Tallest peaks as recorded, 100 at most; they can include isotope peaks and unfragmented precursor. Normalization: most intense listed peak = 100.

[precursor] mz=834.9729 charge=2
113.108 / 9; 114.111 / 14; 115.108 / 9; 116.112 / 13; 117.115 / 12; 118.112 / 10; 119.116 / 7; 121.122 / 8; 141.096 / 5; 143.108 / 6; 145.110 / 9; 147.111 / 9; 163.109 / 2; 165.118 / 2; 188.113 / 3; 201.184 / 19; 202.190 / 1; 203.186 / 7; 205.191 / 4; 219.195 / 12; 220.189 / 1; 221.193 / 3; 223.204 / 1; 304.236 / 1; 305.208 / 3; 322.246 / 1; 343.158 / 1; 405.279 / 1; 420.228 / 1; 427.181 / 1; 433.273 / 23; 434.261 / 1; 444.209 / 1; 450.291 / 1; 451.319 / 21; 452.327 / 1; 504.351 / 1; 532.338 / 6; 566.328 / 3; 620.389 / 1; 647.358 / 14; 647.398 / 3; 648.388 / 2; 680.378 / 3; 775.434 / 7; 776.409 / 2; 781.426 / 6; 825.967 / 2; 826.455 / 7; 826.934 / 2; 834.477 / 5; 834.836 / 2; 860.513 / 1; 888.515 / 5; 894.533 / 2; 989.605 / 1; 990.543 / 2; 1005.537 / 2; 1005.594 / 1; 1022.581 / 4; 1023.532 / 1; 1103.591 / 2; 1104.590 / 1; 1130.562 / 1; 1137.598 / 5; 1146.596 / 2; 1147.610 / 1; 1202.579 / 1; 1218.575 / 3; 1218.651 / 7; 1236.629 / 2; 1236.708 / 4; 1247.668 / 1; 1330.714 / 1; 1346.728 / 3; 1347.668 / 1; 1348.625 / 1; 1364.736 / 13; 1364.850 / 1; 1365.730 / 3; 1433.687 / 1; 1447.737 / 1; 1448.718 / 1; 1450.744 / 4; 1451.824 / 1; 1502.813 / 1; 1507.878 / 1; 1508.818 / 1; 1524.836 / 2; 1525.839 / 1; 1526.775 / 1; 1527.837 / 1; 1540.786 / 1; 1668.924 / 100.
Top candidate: [iTRAQ8plex]-QVDQLTNDK[iTRAQ8plex] - very high
Modified residues: an iTRAQ 8-plex tag on the N-terminus and an iTRAQ 8-plex tag on K9
Molecular formula: C57[13C]14H121N19[15N]2O24
Calculated mass: 1667.9304 Da
Error: +0.5 ppm
Matched intensity: 43%
Cleavages seen: 8 of 8
Organism: Homo sapiens
Order not shown by the fragments: none
Interpreted peaks: 113.11 reporter ion; 114.11 reporter ion; 115.11 reporter ion; 116.11 reporter ion; 117.12 reporter ion; 118.11 reporter ion; 119.12 reporter ion; 121.12 reporter ion; 343.16 VDQ internal; 405.28 a1; 433.27 b1; 444.21 LTND internal; 451.32 y1; 504.35 a2; 532.34 b2; 647.36 b3; 680.38 y3; 775.43 b4; 781.43 y4; 825.97 prec-H2O++; 826.46 prec-NH3++; 860.51 a5; 888.52 b5; 894.53 y5; 1005.54 y6-NH3; 1022.58 y6; 1103.59 b7; 1104.59 b7 isotope; 1137.60 y7; 1218.65 y8-H2O

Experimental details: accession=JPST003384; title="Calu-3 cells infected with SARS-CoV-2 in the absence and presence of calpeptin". The sample was prepared from Homo sapiens. Digestion was done with trypsin. Data were collected on TripleTOF 5600.